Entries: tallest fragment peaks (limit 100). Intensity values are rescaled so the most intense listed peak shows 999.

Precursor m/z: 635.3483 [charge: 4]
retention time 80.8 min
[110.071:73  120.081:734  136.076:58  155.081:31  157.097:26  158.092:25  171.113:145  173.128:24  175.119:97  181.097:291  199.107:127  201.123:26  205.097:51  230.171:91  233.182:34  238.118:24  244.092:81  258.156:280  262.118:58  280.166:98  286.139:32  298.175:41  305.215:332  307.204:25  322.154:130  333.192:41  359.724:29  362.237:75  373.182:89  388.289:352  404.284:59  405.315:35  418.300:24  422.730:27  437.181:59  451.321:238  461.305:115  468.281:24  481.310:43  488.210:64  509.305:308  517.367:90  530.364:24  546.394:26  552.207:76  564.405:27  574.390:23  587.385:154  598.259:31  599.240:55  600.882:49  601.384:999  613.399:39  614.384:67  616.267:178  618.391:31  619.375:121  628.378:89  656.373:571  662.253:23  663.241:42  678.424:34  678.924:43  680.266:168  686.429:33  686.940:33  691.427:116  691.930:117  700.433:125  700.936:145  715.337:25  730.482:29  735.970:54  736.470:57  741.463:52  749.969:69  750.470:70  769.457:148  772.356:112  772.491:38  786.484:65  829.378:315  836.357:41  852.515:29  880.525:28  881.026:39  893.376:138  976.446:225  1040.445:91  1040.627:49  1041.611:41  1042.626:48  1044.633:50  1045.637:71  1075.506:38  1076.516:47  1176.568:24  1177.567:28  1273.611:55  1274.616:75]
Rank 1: [TMTpro]-GFFIK[TMTpro]PTVFGGVQDDM[Oxidation]R
Match confidence: 99%
Modifications: a TMTpro tag on the N-terminus, a TMTpro tag on K5 and oxidation on M16
Precursor error: +1.7 ppm
Backbone bonds with an ion: 15 of 16
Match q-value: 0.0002
From protein: Aldehyde dehydrogenase X, mitochondrial (ALDH1B1, P30837)
Neutral mass: 2537.364 Da
Fragment annotation:
601.384 b5(2+)
120.081 immonium F
656.373 b3
305.215 whole tag
829.378 y8-64
509.305 b2
181.097 int(PT-18)
258.156 y2-64
976.446 y9-64
616.267 y5-64
680.266 y5
769.457 b4
700.936 b7(2+) M+1
171.113 int(PT-28)
893.376 y8
322.154 y2
199.107 int(PT)
700.433 b7(2+)
691.930 b7-18(2+) M+1
691.427 b7-18(2+)
772.356 y7-64
280.166 int(PTV-18)
175.119 y1
1040.445 y9
628.378 a3
373.182 y3-64
244.092 int(QD)
552.207 y4
362.237 b1
1274.616 y12-64 M+1
750.470 b8(2+) M+1
749.969 b8(2+)
488.210 y4-64
437.181 y3
262.118 int(FGG)
1273.611 y12-64
741.463 a4
205.097 int(FG)
481.310 a2
663.241 y5-17
836.357 y7
298.175 int(PTV)
881.026 b11(2+) M+1
730.482 int(K[TMTpro]PTV)
880.525 b11(2+)
1177.567 y11-64 M+1
157.097 int(GV)
201.123 int(TV)
546.394 int(IK[TMTpro])
158.092 y1-17
715.337 y6-64
1176.568 y11-64
173.128 int(TV-28)
530.364 int(K[TMTpro]P)
662.253 y5-18

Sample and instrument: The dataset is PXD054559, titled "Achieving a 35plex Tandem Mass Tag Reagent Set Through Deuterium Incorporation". The material is from Homo sapiens. Sample conditions: material: cells. Protease used: trypsin. Peptide fragmentation: HCD.